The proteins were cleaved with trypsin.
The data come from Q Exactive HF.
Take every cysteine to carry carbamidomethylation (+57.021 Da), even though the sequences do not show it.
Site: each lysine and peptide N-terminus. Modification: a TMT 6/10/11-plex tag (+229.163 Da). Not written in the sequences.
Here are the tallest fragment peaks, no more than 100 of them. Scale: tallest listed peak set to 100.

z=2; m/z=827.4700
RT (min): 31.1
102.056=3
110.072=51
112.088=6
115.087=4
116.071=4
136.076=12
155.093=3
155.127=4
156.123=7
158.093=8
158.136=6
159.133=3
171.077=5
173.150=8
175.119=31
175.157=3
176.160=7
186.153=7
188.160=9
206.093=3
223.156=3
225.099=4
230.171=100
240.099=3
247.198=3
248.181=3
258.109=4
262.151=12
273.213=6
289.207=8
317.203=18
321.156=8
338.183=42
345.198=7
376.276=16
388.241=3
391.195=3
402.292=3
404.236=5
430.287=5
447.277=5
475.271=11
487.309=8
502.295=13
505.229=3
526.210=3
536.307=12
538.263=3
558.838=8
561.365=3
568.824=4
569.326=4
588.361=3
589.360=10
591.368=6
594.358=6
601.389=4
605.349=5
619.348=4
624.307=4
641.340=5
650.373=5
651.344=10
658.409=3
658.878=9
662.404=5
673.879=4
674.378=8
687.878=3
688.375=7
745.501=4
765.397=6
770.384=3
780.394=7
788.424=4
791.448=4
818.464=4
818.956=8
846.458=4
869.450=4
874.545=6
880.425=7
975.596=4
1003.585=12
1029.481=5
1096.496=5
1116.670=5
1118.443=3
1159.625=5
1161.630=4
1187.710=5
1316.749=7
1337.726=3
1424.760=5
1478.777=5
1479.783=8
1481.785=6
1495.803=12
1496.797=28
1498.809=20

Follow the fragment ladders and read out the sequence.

The precursor ion (m/z 827.4700, charge 2+) has a neutral mass of 1652.925 Da.

y series, reading in from the C-terminus, initial value water plus a proton (19.018):
y1 175.119: +156.101 = R
y2 338.183: +163.064 = Y
y4 538.263: +200.080 = possibly A + E (order not shown)
y5 651.344: +113.081 = L/I
y6 780.394: +129.050 = E
y? 1337.726: +557.332 = a stretch that the mass alone does not identify
Step from the last y ion to MH+: 316.21 = S with the terminal +229.16

b ladder as read from the N-terminus, with a proton (1.007) as the base:
b1 317.203: +316.196 = S with the terminal +229.16
b2 388.241: +71.038 = A
b3 745.501: +357.260 = K(+229.16)
b4 874.545: +129.044 = E
b5 1003.585: +129.040 = E
b6 1116.670: +113.085 = L/I
b7 1187.710: +71.040 = A
b8 1316.749: +129.039 = E
MH+ minus water minus the last b ion: 319.17 = possibly R + Y (order not shown)

Result: SAKEEIAEYR, 1652.914 Da (calculated). The ladders do not distinguish L from I.

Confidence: 0.99
Peak annotations:
* 102.056 = imm(E)
* 112.088 = imm(R-NH3)
* 136.076 = imm(Y)
* 158.093 = y(1)-NH3
* 175.119 = y(1)
* 230.171 = intact tag
* 289.207 = a(1)
* 317.203 = b(1)
* 321.156 = y(2)-NH3
* 338.183 = y(2)
* 388.241 = b(2)
* 502.295 = b(5)++
* 538.263 = y(4)
* 558.838 = b(6)++
* 594.358 = b(7)++
* 651.344 = y(5)
* 658.878 = b(8)++
* 745.501 = b(3)
* 780.394 = y(6)
* 818.464 = precursor-H2O++
* 818.956 = precursor-NH3++
* 874.545 = b(4)
* 975.596 = a(5)
* 1003.585 = b(5)
* 1116.670 = b(6)
* 1187.710 = b(7)
* 1316.749 = b(8)
* 1337.726 = y(9)